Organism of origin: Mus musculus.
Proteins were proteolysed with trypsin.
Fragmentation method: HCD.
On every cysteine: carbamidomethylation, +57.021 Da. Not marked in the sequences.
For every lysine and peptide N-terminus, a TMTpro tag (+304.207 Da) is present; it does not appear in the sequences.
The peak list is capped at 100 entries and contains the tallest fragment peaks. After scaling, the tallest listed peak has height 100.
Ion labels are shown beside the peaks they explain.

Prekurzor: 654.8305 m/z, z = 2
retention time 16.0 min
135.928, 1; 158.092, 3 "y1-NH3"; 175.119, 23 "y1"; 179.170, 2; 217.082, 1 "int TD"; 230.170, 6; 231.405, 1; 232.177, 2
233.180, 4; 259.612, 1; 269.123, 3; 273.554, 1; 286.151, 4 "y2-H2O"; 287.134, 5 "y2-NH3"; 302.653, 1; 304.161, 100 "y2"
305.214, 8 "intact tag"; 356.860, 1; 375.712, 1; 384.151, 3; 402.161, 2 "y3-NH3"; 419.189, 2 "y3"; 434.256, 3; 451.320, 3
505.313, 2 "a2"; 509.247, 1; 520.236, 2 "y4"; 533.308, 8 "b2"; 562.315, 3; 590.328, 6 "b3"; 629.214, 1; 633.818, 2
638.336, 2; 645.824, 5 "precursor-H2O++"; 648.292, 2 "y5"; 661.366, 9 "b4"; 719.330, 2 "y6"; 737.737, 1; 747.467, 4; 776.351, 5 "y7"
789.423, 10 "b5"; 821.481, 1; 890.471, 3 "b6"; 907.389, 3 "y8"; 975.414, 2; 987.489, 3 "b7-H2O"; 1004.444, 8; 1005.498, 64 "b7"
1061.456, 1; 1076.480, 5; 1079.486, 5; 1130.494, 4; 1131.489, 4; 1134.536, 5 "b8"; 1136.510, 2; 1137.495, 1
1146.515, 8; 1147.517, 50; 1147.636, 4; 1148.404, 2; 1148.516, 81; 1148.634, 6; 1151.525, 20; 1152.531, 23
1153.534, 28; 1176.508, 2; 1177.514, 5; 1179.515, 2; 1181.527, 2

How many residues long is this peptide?
The peptide is 9 residues long.

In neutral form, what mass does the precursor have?
1307.646 Da, i.e. (m/z − 1.00728) × 2.

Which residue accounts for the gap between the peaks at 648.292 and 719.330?
Measured gap 71.038 versus residue mass 71.037: a match to alanine (A).

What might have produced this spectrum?
#1 PMGAQTDER (prob. 0.99)